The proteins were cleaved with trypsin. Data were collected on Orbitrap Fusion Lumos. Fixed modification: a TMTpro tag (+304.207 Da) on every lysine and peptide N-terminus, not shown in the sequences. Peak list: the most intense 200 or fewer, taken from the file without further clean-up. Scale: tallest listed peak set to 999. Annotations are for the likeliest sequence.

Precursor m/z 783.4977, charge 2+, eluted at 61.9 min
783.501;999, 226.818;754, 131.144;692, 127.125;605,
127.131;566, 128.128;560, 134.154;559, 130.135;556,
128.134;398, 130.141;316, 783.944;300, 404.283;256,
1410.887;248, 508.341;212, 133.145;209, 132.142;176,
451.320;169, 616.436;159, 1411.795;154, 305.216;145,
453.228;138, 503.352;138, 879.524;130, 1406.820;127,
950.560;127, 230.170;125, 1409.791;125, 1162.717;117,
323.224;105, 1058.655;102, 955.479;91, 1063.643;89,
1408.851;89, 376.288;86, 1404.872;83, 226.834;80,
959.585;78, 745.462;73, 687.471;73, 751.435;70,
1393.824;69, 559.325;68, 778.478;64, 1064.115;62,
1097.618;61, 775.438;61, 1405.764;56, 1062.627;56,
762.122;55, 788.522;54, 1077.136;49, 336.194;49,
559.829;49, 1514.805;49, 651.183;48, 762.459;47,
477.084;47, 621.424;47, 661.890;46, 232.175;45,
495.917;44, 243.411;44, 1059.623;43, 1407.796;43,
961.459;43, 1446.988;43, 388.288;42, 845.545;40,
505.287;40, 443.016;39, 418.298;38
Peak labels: 783.501 -> prec++; 131.144 -> tag reporter; 127.125 -> tag reporter; 127.131 -> tag reporter; 128.128 -> tag reporter; 134.154 -> tag reporter; 130.135 -> tag reporter; 128.134 -> tag reporter; 130.141 -> tag reporter; 404.283 -> b1+; 508.341 -> y2+; 133.145 -> tag reporter; 132.142 -> tag reporter; 451.320 -> y1+; 616.436 -> b3+; 305.216 -> intact tag; 503.352 -> b2+; 879.524 -> y6+; 950.560 -> y7+; 1162.717 -> y9+; 1058.655 -> b8+; 1063.643 -> y8+; 376.288 -> a1+; 959.585 -> b7+; 687.471 -> b4+; 778.478 -> y5+; 788.522 -> b5+; 845.545 -> b6+
Top candidate: VVLATGNVGK
Estimated confidence: 0.99
Modified residues: only the fixed ones
Calculated monoisotopic mass: 1564.9798 Da
Precursor error: +0.7 ppm
Explained intensity: 66%
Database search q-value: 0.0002
Precursor neutral mass: 1564.981 Da
Residues the ladder does not order: none